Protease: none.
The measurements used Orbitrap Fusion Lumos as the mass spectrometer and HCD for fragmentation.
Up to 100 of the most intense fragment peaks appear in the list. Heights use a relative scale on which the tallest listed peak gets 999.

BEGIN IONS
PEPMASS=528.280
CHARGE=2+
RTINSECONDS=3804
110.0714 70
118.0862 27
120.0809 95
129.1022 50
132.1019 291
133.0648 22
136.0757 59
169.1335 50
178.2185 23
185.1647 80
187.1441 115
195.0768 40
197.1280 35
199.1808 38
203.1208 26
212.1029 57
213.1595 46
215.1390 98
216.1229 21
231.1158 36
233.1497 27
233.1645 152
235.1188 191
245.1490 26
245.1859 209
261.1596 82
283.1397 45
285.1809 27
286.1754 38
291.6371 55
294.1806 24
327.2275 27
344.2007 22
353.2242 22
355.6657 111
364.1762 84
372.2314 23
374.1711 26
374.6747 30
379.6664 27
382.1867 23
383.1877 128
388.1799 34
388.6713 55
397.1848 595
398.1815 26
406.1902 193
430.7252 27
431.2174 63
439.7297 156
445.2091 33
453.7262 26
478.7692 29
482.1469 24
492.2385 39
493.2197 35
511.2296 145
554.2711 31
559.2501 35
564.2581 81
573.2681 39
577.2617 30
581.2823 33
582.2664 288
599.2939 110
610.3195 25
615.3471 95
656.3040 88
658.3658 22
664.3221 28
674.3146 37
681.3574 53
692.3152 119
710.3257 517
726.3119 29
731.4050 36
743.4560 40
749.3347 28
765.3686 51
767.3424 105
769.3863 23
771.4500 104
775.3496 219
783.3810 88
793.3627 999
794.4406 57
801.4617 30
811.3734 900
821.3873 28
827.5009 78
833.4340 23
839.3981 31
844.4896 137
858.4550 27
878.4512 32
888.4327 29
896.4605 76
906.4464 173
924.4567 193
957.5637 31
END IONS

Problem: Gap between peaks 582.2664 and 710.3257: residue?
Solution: The spacing of 128.0593 matches glutamine (Q), whose residue mass is 128.0586.

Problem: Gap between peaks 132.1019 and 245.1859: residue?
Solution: The step is 113.0840; leucine or isoleucine (L/I) has residue mass 113.0841 and matches it.

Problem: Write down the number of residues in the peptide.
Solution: 9 residues long.

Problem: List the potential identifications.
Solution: HPFEAQTLI
Match probability: 0.99

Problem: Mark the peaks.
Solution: 110.0714 -> Imm-H, 120.0809 -> Imm-F, 132.1019 -> y1, 187.1441 -> internal TL-CO, 197.1280 -> internal TL-H2O, 215.1390 -> internal TL, 235.1188 -> b2, 245.1859 -> y2, 291.6371 -> b5²⁺, 355.6657 -> b6²⁺, 364.1762 -> b3-H2O, 374.1711 -> internal PFE, 382.1867 -> b3, 397.1848 -> b7-H2O²⁺, 406.1902 -> b7²⁺, 445.2091 -> internal PFEA, 453.7262 -> b8-H2O²⁺, 493.2197 -> b4-H2O, 511.2296 -> b4, 554.2711 -> a5, 564.2581 -> b5-H2O, 573.2681 -> internal PFEAQ, 582.2664 -> b5, 674.3146 -> internal PFEAQT, 692.3152 -> b6-H2O, 710.3257 -> b6, 783.3810 -> a7, 793.3627 -> b7-H2O, 811.3734 -> b7, 896.4605 -> a8, 906.4464 -> b8-H2O, 924.4567 -> b8

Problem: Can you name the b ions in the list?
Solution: b2, b3, b4, b5, b6, b7 and b8.